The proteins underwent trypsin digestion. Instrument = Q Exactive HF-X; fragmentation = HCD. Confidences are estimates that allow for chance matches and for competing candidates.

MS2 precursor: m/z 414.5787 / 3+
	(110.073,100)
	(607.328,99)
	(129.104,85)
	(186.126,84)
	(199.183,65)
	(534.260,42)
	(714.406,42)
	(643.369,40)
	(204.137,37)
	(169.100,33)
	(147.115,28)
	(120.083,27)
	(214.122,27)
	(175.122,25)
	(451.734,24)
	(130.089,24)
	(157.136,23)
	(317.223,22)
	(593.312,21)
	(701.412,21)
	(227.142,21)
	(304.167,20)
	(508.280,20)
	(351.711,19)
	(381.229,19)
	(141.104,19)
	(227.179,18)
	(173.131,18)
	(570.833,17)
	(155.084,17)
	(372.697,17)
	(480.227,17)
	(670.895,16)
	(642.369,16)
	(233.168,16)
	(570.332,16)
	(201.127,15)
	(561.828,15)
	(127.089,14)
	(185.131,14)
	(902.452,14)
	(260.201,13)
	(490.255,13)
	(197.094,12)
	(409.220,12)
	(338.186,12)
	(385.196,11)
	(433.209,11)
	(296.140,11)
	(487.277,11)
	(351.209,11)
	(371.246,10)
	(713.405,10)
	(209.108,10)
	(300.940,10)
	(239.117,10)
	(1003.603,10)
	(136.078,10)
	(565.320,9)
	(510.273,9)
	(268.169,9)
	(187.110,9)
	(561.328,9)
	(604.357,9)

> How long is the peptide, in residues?
A total of 11 residues.

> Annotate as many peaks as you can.
y_1 at 175.122, y_3 at 409.220, y_4 at 510.273, y_5 at 607.328, y_5^2 at 304.167, y_6^2 at 372.697, y_8 at 902.452, y_8^2 at 451.734, y_9^2 at 508.280, b_2 at 227.179, a_2 at 199.183, internal SAH at 296.140, imm(H) at 110.073, imm(Y) at 136.078

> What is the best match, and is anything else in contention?
LLISAHPTYAR - 0.99
Probable co-eluting peptide: GHDIGLITEER [z=3] - y_3 at 433.209, b_5 at 480.227, y_4 at 534.260, b_6 at 593.312